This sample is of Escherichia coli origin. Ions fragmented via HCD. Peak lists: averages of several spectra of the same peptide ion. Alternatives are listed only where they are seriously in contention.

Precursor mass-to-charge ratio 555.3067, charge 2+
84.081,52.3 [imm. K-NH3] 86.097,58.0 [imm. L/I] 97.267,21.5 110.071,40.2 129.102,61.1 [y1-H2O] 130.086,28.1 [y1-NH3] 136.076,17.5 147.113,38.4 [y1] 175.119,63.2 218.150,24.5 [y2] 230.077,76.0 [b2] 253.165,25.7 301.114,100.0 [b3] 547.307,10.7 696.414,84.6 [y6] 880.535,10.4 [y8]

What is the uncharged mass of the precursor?
Evaluating 2 × (m/z − 1.00728) gives 1108.599 Da.

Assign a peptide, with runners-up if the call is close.
NDAIPRPQAK, probability 99%

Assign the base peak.
The ion b3 gives the peak at m/z 301.114; it corresponds to the first 3 residues (NDA), charge 1+.